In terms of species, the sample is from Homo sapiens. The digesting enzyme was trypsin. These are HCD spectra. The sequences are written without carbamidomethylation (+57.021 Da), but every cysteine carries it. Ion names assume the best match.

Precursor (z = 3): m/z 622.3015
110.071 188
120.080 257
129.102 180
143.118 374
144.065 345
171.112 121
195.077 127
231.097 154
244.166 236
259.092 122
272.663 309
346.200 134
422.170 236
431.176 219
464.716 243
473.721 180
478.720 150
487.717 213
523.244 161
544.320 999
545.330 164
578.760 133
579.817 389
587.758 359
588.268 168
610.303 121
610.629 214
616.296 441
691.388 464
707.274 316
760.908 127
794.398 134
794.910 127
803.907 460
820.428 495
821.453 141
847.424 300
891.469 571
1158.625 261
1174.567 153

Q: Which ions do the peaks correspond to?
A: 544.320 = y5 | 272.663 = y5²⁺ | 691.388 = y6 | 346.200 = y6²⁺ | 820.428 = y7 | 891.469 = y8 | 1158.625 = y11 | 579.817 = y11²⁺ | 803.907 = y15²⁺ | 847.424 = y16²⁺ | 259.092 = b2 | 707.274 = b6 | 431.176 = b8²⁺ | 487.717 = b9²⁺ | 523.244 = b10²⁺ | 587.758 = b11²⁺ | 129.102 = y1-H2O | 422.170 = b8-H2O²⁺ | 144.065 = a1 | 231.097 = a2 | 616.296 = p-H2O³⁺ | 143.118 = internal GI-CO | 171.112 = internal GI | 110.071 = immonium H | 120.080 = immonium F

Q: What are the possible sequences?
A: [Acetyl]-ESSSHHPGIAEFPSRGK
Confidence in the match: 0.99

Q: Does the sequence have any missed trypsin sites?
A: 1, C-terminal to R15.